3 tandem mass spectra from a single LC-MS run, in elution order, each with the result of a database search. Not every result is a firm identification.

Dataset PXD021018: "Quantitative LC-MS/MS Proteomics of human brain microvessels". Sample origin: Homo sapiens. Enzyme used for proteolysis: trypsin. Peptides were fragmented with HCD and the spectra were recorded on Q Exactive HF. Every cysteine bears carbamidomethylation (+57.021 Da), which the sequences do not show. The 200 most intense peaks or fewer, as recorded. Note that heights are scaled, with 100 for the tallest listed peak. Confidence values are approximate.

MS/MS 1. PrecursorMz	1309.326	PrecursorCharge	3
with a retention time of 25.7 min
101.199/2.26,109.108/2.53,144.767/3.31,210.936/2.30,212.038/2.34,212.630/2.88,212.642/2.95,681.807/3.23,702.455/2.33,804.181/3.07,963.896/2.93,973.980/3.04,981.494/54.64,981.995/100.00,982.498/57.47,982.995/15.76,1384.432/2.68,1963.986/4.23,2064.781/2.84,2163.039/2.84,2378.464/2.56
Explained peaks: none
Candidates, best first: unassigned

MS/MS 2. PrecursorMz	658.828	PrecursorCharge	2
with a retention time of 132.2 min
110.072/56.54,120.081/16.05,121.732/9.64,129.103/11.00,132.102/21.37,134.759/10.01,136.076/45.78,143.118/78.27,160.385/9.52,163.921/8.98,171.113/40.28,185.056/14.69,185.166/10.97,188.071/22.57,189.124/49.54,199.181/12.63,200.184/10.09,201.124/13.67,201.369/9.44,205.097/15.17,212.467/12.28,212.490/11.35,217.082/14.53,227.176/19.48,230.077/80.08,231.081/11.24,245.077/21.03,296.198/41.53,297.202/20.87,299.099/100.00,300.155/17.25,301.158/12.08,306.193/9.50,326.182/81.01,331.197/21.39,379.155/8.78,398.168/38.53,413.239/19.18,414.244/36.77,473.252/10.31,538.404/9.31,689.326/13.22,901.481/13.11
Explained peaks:
m/z 110.072: immonium H
m/z 120.081: immonium F
m/z 132.102: y1+
m/z 171.113: y2-H2O+
m/z 189.124: y2+
m/z 217.082: internal DT
m/z 230.077: b2+
m/z 231.081: b2+ 13C
m/z 299.099: b3-H2O+
m/z 326.182: y3+
m/z 398.168: b4-H2O+
m/z 473.252: y4+
m/z 689.326: y6+
m/z 901.481: y8+
Candidates, best first:
- NDSVIVDTFHGL (confidence 0.99)
Calculated mass: 1315.6408 Da; Share of listed intensity explained: 50%; Termini: one end was not made by the enzyme

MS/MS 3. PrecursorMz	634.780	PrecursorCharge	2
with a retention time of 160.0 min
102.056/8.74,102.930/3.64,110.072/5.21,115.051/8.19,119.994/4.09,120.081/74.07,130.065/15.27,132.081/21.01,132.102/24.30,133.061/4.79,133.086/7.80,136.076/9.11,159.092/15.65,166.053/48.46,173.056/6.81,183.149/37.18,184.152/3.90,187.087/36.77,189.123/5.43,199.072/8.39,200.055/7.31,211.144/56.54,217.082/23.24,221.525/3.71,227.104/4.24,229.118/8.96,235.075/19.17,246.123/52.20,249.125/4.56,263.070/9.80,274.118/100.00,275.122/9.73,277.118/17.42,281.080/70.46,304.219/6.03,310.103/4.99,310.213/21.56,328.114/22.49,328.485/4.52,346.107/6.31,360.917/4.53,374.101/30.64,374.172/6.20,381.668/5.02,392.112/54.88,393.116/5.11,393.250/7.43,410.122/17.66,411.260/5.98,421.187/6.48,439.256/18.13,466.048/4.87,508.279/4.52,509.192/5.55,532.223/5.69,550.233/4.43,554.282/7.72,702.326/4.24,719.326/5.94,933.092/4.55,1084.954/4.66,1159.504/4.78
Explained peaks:
m/z 102.056: immonium E
m/z 120.081: immonium F
m/z 159.092: immonium W
m/z 166.053: y1+
m/z 183.149: internal PL-CO
m/z 184.152: internal PL-CO 13C
m/z 211.144: internal PL
m/z 217.082: y2-CH4SO+
m/z 227.104: internal EP
m/z 229.118: internal VE
m/z 246.123: a2+
m/z 249.125: internal FE-CO
m/z 263.070: y2-H2O+
m/z 274.118: b2+
m/z 275.122: b2+ 13C
m/z 277.118: internal FE
m/z 281.080: y2+
m/z 310.213: internal PLV
m/z 374.172: internal FEP
m/z 392.112: y3-H2O+
m/z 393.116: y3-H2O+ 13C
m/z 410.122: y3+
m/z 421.187: b3+
m/z 439.256: internal EPLV
m/z 509.192: y4+
m/z 532.223: b4-H2O+
m/z 550.233: b4+
m/z 554.282: internal PLVED
m/z 719.326: y6+
Candidates, best first:
- SWFEPLVEDM[+15.9949] (confidence 0.99)
Calculated mass: 1267.5431 Da; Share of listed intensity explained: 69%; Source protein: Apolipoprotein E (APOE, P02649); Position in protein: 281-290; Protein's organism: Homo sapiens; Termini: one end was not made by the enzyme